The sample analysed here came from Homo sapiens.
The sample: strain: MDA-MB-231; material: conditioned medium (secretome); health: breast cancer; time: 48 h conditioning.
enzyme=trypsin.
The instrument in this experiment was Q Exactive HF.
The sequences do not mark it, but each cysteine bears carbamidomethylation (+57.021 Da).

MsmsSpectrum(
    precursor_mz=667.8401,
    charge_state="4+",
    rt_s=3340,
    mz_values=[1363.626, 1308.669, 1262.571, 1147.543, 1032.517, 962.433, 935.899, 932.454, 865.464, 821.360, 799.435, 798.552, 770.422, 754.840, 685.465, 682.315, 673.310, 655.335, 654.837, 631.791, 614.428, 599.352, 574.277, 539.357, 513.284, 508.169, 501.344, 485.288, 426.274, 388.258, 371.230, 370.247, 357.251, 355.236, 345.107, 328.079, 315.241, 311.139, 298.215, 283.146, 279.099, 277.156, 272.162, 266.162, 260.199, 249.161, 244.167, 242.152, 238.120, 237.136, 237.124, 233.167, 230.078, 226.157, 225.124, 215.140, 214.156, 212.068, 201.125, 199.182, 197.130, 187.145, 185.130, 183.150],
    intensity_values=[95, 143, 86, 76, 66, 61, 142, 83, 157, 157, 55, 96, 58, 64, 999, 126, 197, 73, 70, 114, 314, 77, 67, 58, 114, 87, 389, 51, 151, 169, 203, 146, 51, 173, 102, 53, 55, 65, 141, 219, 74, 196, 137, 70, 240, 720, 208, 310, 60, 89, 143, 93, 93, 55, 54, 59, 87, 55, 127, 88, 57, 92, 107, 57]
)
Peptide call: YIVHKEFDDDTYDNDIALLQLK
Estimated confidence: 0.99
Alternative assignments: -
Modified residues: none
Elemental formula: C121H182N28O40
Theoretical neutral mass: 2667.3068 Da
Intensity explained: 72%
Bonds covered: 14 of 21
Protein: Tissue-type plasminogen activator (PLAT, P00750)
Neutral mass: 2667.331 Da
Fragment ions: 260.20 is y2 | 388.26 is y3 | 501.34 is y4 | 614.43 is y5 | 685.47 is y6 | 798.55 is y7 | 277.16 is b2 | 513.28 is b4 | 770.42 is b6 | 1032.52 is b8 | 1147.54 is b9 | 574.28 is b9^2+ | 1262.57 is b10 | 631.79 is b10^2+ | 1363.63 is b11 | 682.32 is b11^2+ | 821.36 is b13^2+ | 935.90 is b15^2+ | 370.25 is y3-18 | 371.23 is y3-17 | 673.31 is b11-18^2+ | 754.84 is b12-18^2+ | 249.16 is a2 | 485.29 is a4 | 185.13 is internal IA | 214.16 is internal LQ-28 | 230.08 is internal DN | 237.14 is internal VH | 242.15 is internal LQ | 266.16 is internal HK | 279.10 is internal YD | 298.22 is internal IAL | 345.11 is internal DND | 355.24 is internal LLQ | 426.27 is internal ALLQ | 508.17 is internal YDND